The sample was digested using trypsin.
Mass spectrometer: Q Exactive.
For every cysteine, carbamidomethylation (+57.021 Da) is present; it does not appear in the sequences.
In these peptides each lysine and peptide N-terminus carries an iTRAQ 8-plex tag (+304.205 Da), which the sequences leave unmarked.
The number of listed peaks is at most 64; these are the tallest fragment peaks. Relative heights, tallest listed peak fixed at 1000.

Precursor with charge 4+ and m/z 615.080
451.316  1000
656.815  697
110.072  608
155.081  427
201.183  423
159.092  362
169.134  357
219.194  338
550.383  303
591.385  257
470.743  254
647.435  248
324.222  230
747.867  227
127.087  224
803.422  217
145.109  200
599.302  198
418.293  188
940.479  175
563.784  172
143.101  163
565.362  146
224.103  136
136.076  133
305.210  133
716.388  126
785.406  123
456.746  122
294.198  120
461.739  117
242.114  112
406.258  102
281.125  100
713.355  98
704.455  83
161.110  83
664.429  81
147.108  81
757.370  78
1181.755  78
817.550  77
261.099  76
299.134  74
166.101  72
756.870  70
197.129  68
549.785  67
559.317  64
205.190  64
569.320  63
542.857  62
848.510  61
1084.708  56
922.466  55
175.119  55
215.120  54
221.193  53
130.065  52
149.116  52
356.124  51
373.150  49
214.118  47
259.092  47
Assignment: TYFSHWADLSPGSGPVK
Confidence: very high
Calculated mass: 2456.2950 Da
Taxon: Ctenopharyngodon idella
Annotation:
451.316  1000 <y1>
656.815  697 <b8^2>
110.072  608 <imm(H)>
155.081  427 <internal-PG>
201.183  423 <unknown>
159.092  362 <imm(W)>
169.134  357 <internal-PV-28>
219.194  338 <unknown>
550.383  303 <y2>
591.385  257 <unknown>
470.743  254 <b5^2>
647.435  248 <y3>
324.222  230 <y3^2>
747.867  227 <b10-18^2>
127.087  224 <internal-PG-28>
803.422  217 <b4>
145.109  200 <unknown>
599.302  198 <b7^2>
418.293  188 <unknown>
940.479  175 <b5>
563.784  172 <b6^2>
143.101  163 <unknown>
565.362  146 <unknown>
224.103  136 <internal-SPG-18>
136.076  133 <imm(Y)>
305.210  133 <cleaved tag>
716.388  126 <b3>
785.406  123 <b4-18>
456.746  122 <unknown>
294.198  120 <unknown>
461.739  117 <b5-18^2>
242.114  112 <internal-SPG>
406.258  102 <b1>
281.125  100 <unknown>
713.355  98 <b9^2>
704.455  83 <y4>
161.110  83 <unknown>
664.429  81 <unknown>
147.108  81 <unknown>
757.370  78 <b10^2 iso1>
1181.755  78 <unknown>
817.550  77 <unknown>
261.099  76 <unknown>
299.134  74 <internal-PGSG>
166.101  72 <unknown>
756.870  70 <b10^2>
197.129  68 <internal-PV>
549.785  67 <unknown>
559.317  64 <unknown>
205.190  64 <unknown>
569.320  63 <b2>
542.857  62 <unknown>
848.510  61 <y6>
1084.708  56 <unknown>
922.466  55 <b5-18>
175.119  55 <unknown>
215.120  54 <unknown>
221.193  53 <unknown>
130.065  52 <unknown>
149.116  52 <unknown>
356.124  51 <unknown>
373.150  49 <internal-WAD>
214.118  47 <unknown>
259.092  47 <unknown>